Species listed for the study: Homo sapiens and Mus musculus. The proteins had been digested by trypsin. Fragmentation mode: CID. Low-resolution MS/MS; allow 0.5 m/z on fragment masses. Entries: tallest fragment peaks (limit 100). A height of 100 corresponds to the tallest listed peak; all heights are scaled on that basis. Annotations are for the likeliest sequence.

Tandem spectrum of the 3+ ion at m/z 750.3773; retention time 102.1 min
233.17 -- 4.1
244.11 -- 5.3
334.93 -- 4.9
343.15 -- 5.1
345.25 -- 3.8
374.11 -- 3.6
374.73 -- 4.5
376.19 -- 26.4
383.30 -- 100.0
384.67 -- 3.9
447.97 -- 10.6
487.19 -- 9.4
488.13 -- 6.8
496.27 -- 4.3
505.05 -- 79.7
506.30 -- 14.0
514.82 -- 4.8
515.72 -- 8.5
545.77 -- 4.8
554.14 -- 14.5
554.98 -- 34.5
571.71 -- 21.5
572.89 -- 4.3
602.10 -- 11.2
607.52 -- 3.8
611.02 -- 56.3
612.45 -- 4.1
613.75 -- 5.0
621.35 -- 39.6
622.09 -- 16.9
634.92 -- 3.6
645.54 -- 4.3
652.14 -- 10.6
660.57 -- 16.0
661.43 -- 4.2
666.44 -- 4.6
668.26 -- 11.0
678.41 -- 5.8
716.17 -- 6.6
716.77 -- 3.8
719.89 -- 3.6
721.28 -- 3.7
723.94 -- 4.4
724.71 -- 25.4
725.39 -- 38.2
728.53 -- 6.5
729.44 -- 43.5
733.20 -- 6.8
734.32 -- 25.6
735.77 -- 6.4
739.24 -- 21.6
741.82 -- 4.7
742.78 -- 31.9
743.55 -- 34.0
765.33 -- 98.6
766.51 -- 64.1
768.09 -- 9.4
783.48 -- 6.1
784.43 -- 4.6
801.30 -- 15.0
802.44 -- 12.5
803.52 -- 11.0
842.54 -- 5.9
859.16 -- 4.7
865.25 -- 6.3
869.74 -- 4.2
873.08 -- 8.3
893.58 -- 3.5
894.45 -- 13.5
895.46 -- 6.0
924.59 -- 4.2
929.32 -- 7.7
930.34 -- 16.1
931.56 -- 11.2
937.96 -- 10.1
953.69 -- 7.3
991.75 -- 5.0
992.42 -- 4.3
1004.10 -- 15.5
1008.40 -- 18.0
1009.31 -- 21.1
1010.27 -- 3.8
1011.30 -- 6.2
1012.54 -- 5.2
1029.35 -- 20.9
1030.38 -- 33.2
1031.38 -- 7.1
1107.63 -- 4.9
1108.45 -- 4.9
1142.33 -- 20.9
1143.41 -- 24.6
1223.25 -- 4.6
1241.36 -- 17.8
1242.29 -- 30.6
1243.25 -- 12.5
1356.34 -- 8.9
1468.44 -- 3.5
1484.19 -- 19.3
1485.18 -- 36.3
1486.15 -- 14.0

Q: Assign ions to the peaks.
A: 244.11: b2, 376.19: y1, 383.30: y4^2, 447.97: y5^2, 487.19: y2-H2O, 505.05: y2, 554.14: y7^2, 571.71: b12^2, 611.02: y8^2, 621.35: b13^2, 660.57: y9^2, 668.26: y3, 678.41: b14^2, 725.39: y10^2, 742.78: b15^2, 765.33: y4, 801.30: b9, 873.08: b17^2, 894.45: y5, 895.46: y5 iso1, 924.59: y15^2, 930.34: b10, 1008.40: y6, 1011.30: b11-H2O, 1029.35: b11, 1107.63: y7, 1142.33: b12, 1241.36: b13

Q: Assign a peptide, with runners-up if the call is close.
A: NETGGGEGVEVLVNEPYEK(tmt)
Chance of being right: 99%
Next best: none close

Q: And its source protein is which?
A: Phosphatidylinositol transfer protein alpha isoform (PITPNA, Q00169, Homo sapiens), residues 32 to 50; the same sequence is also encoded elsewhere (other genes: 1).

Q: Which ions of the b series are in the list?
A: b2, b9, b10, b11, b12, b13, b14, b15 and b17.

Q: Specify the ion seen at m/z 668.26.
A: m/z 668.26: y3, the last 3 residues (YEK), charge 1+.

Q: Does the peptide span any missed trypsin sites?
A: No, none.